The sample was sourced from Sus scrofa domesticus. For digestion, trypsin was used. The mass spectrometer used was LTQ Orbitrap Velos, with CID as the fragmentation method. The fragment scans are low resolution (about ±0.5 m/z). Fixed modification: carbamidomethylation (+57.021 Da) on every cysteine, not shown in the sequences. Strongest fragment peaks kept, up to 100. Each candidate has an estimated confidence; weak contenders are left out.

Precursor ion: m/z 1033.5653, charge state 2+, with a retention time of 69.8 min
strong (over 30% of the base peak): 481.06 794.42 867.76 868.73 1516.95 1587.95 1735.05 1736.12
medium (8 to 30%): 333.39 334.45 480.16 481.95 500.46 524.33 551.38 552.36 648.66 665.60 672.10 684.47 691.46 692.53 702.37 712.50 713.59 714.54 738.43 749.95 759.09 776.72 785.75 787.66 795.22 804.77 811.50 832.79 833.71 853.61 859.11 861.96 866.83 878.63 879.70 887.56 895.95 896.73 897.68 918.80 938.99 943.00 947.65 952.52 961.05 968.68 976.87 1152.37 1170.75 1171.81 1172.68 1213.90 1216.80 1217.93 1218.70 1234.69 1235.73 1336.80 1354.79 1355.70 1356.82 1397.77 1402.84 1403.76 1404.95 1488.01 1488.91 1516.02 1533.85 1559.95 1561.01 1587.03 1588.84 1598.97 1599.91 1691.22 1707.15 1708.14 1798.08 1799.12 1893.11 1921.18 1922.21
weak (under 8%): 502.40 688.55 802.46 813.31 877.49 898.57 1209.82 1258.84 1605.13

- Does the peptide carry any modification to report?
  No, none to report.

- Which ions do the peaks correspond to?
  333.39	y2
480.16	y3
551.38	y4
552.36	y4 M+1
684.47	a6
712.50	b6
794.42	b16++
832.79	y7
867.76	b17++
868.73	a8
878.63	b8-H2O
879.70	b8-NH3
896.73	b8
1170.75	y11
1171.81	y11 M+1
1216.80	b12-H2O
1234.69	b12
1336.80	y13-H2O
1354.79	y13
1402.84	b14
1403.76	b14 M+1
1516.02	b15
1587.03	b16
1598.97	y15

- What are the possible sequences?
  LRPTPFPSPGPSPALAFWK (prob. 99%)

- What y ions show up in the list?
  y2, y3, y4, y7, y11, y13 and y15.

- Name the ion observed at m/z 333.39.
  The ion y2 accounts for m/z 333.39: the last 2 residues (WK), charge 1+.

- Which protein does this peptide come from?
  Protein MENT (C4H1orf56, A0A8D0XNL4), residues 295 to 313; number of other genes with the same peptide: 1.